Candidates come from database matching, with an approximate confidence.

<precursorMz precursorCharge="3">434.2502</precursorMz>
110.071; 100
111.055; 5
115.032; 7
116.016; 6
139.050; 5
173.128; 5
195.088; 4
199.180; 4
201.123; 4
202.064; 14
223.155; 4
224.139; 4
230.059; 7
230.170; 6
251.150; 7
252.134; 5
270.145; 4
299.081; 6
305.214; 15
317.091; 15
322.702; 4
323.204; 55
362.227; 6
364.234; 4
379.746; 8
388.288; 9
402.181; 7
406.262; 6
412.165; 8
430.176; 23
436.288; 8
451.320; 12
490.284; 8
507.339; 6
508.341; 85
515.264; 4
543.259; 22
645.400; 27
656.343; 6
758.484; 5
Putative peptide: [Acetyl]-MAQGLLHGK[TMTpro], 0.98
Monoisotopic mass: 1299.7294 Da
Share of listed intensity explained: 75%
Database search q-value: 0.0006
Taxon: Mus musculus
Order not shown by the fragments: M1-G4
Fragment matches: 110.071 is immonium H | 195.088 is internal HG | 223.155 is internal LH-CO | 251.150 is internal LH | 305.214 is cleaved tag | 323.204 is y3²⁺ | 364.234 is internal LLH | 379.746 is y4²⁺ | 402.181 is a4 | 412.165 is b4-H2O | 430.176 is b4 | 436.288 is y5²⁺ | 451.320 is y1 | 508.341 is y2 | 515.264 is a5 | 543.259 is b5 | 645.400 is y3 | 656.343 is b6 | 758.484 is y4

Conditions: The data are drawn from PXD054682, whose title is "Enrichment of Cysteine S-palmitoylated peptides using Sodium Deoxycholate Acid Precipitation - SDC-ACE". Organisms in this study: Acyrthosiphon pisum and Mus musculus. Carbonate membrane enrichment, NEM blocking of free cysteines, Lys-C/trypsin digestion, TMTpro labelling, SDC acid precipitation, DTT de-palmitoylation and iodoacetamide alkylation, high-pH RP fractionation into 20 fractions; nanoLC C18, Orbitrap Exploris 480, HCD. Sample conditions: material: tissue membrane protein fraction (pooled TMT mix of six tissues); tmt channels: kidney, heart, brain, liver, brown adipose tissue, white adipose tissue (2 replicates each), tissue mixture; extract: SDC-ACE enriched de-palmitoylated peptides; method: TMTpro labelling, high pH RP fractionation, Orbitrap Exploris 480, HCD; fraction: high pH fraction 04. Digestion enzyme: trypsin. Fragmentation | HCD.